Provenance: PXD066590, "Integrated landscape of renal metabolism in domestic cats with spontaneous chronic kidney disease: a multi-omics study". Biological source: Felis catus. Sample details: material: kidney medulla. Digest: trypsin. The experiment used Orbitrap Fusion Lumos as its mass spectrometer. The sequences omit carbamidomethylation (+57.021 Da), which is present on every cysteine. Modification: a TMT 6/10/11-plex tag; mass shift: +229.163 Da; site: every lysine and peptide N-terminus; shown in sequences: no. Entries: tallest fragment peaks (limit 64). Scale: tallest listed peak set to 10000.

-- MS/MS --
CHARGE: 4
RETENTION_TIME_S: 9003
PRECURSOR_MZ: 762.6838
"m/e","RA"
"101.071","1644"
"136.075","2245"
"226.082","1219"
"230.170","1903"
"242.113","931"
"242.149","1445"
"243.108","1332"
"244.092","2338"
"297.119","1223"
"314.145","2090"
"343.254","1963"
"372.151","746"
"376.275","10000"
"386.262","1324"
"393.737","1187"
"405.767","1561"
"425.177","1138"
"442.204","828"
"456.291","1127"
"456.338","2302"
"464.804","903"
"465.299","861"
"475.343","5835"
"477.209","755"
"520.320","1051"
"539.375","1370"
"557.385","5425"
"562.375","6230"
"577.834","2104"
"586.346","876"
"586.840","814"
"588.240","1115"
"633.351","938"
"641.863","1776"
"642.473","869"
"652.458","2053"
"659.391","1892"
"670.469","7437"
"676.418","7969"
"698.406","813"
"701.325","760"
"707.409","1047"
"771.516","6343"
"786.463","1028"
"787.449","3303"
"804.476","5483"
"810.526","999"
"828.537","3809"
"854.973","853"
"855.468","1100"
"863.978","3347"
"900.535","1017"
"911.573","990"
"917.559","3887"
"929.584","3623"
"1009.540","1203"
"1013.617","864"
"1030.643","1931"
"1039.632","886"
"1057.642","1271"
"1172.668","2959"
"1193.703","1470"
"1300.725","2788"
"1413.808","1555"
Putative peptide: IITITGTQDQIQNAQYLLQNSVK (confidence 99%)
Modified residues: only the fixed ones
Calculated mass: 3046.7068 Da
Precursor mass error: -0.2 ppm
Share of listed intensity explained: 80%
Bond coverage: 19 of 22
Species: Felis catus
Observed mass: 3046.706 Da
Assigned peaks:
imm. Q 101.07
imm. Y 136.08
whole tag 230.17
internal QI 242.15
internal QN 243.11
internal QD 244.09
internal QNA 314.15
b1 343.25
internal QDQ 372.15
y1 376.28
y5-H2O++ 393.74
internal QNAQ 442.20
b2 456.34
y2 475.34
internal NAQY 477.21
b3-H2O 539.38
b3 557.39
y3 562.38
a4 642.47
b4-H2O 652.46
y4-NH3 659.39
b4 670.47
y4 676.42
b5 771.52
y5-H2O 786.46
y5-NH3 787.45
y5 804.48
b6-H2O 810.53
b6 828.54
y6-NH3 900.54
b7-H2O 911.57
y6 917.56
b7 929.58
y7-NH3 1013.62
y7 1030.64
b8-H2O 1039.63
b8 1057.64
b9 1172.67
y8 1193.70
b10 1300.73
b11 1413.81